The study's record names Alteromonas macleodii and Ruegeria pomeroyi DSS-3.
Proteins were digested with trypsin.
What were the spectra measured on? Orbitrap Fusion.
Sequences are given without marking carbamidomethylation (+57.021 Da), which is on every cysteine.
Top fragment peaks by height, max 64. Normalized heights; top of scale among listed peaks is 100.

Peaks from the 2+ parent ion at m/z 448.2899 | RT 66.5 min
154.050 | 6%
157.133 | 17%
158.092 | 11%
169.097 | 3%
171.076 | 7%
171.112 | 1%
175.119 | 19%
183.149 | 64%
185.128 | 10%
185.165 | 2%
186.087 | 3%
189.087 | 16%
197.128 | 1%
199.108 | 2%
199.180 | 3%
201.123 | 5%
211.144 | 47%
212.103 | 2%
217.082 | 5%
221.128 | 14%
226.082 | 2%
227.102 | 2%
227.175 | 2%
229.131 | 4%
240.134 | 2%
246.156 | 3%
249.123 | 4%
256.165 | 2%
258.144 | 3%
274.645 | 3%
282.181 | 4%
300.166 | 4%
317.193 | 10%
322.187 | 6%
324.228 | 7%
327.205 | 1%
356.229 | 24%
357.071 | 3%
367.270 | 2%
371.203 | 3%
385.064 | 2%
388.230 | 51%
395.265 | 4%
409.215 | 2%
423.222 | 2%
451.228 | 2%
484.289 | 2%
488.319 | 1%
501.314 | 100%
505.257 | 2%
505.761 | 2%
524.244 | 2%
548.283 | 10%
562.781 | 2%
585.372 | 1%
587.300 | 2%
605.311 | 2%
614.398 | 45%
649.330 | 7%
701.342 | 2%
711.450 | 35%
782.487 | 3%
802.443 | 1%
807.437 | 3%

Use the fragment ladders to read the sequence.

With a charge of 2+, the precursor at m/z 448.2899 amounts to 894.565 Da as a neutral molecule.

With water plus a proton (19.018) as the starting point, the y ladder from the C-terminus reads:
y1 175.119: +156.101 = R
y2 246.156: +71.037 = A
y3 317.193: +71.037 = A
y4 388.230: +71.037 = A
y5 501.314: +113.084 = L/I
y6 614.398: +113.084 = L/I
y7 711.450: +97.052 = P
y8 782.487: +71.037 = A
Subtract the last y ion from the whole peptide (MH+): 113.09 = L/I

b-ion ladder, read starting at the N-terminus, from a single proton (1.007):
b2 185.128: +184.121 = a gap (could be A + L/I, in either order)
b3 282.181: +97.053 = P
b4 395.265: +113.084 = L/I

LAPLIAAAR matches; calculated mass 894.565 Da. Telling L from I takes more than these masses.

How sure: very high
Identified fragments: 175.12 is y1 +R | 246.16 is y2 +A | 317.19 is y3 +A | 388.23 is y4 +A | 501.31 is y5 +I | 614.40 is y6 +L | 711.45 is y7 +P | 356.23 is y7++ | 782.49 is y8 +A | 185.13 is b2 +LA | 282.18 is b3 +P | 395.27 is b4 +L | 158.09 is y1-NH3 | 229.13 is y2-NH3 | 300.17 is y3-NH3 | 371.20 is y4-NH3 | 484.29 is y5-NH3 | 157.13 is a2 | 367.27 is a4 | 169.10 is int(AP) | 183.15 is int(PL-CO) | 199.18 is int(LI-CO) | 211.14 is int(PL) | 227.18 is int(LI) | 256.17 is int(IAA) | 324.23 is int(PLI) | 327.21 is int(IAAA)